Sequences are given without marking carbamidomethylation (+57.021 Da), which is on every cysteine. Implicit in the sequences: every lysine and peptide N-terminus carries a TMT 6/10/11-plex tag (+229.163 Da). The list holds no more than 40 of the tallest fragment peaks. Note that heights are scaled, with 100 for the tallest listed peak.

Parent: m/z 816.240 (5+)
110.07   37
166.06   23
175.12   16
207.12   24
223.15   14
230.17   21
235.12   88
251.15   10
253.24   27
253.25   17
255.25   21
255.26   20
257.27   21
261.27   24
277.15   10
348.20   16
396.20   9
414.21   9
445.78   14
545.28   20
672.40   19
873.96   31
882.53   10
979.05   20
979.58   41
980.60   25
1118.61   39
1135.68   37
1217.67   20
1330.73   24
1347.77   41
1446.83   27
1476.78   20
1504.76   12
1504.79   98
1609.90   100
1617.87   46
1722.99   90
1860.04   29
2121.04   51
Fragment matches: {"y1 +R": 175.12, "y6": 672.40, "y8 +PL": 882.53, "y9 +P": 979.58, "y10 +R": 1135.68, "y12 +PD": 1347.77, "y13 +V": 1446.83, "y14 +Y": 1609.90, "y15 +L": 1722.99, "y16 +H": 1860.04, "y17 2+ +P": 979.05, "b3 +AED": 545.28, "b6 +KTN(deam)": 1118.61, "b7 +V": 1217.67, "b10 +TGE": 1504.79, "b11 +L": 1617.87, "b12 2+ +E": 873.96, "b16": 2121.04, "y12-NH3": 1330.73, "a10": 1476.78, "int. PH-CO": 207.12, "int. HL-CO": 223.15, "int. PH": 235.12, "int. HL": 251.15, "int. LY": 277.15, "int. PHL": 348.20, "int. HLY": 414.21, "immonium H": 110.07, "whole tag": 230.17}
Proposed peptide: AEDKTN(deam)VTGELETASDPHLYVPDRPPLPIVTSR
How sure: 98%
Molecular formula: C174[13C]8H292N44[15N]2O59
Monoisotopic mass: 4076.1472 Da
Explained intensity: 83%
Cleavages seen: 17 of 32
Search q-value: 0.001
From protein: Large ribosomal subunit protein uL4m (MGAL_10B058486, A0A8B6FPT9)
Protein's organism: Mytilus galloprovincialis
Observed mass: 4076.164 Da

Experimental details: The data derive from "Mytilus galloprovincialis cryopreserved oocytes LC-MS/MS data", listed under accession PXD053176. The sample was obtained from Mytilus galloprovincialis. Sample conditions: material: oocytes; multiplexed conditions: seawater control, DMSO 1.5 M, ethylene glycol 1.5 M, each cryoprotectant with flash freezing or monitored slow freezing; fraction: 4. The peptides come from proteins digested with trypsin. Run on LTQ Orbitrap Elite.